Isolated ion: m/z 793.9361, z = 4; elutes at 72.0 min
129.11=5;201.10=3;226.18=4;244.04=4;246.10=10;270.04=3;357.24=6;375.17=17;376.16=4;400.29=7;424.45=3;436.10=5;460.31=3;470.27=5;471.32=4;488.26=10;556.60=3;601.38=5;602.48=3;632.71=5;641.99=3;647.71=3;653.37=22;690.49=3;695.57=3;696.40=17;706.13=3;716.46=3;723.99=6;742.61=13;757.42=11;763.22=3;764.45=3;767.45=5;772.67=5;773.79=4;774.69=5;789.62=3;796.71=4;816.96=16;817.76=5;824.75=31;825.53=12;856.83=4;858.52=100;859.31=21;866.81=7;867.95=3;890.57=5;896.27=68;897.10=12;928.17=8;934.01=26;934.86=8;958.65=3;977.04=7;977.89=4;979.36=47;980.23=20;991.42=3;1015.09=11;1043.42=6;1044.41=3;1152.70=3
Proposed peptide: MNELLTSDALKPQVSGGPARPPLVLASASPR
Reliability: 0.99
Not ruled out: -
Calculated monoisotopic mass: 3171.7074 Da | Precursor mass error: +2.5 ppm | Cleavages seen: 10 of 30 | Source protein: dTTP/UTP pyrophosphatase (BK022_13555, A0A1S1P5B2) | Taxon: Methylorubrum extorquens | Measured neutral mass: 3171.715 Da | Residues the ladder does not order: M1-N2, S7-D8, A9-L10, P12-Q13, S15-R31
Labelled peaks: y17++ = 816.96, y18++ = 866.81, y20++ = 979.36, y20+++ = 653.37, y21++ = 1043.42, y23+++ = 757.42, y25+++ = 824.75, y26+++ = 858.52, y27+++ = 896.27, y28+++ = 934.01, b2 = 246.10, b3 = 375.17, b4 = 488.26, b5 = 601.38, b3-H2O = 357.24, b4-H2O = 470.27, b3 13C = 376.16

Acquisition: The sample was sourced from Methylorubrum extorquens PA1. Recorded for this sample: strain: PA1; material: bacterial cells. Protease for the digest: trypsin. Instrument = Orbitrap Fusion; fragmentation = HCD. Fragments were measured at unit resolution, so match them within 0.5 m/z.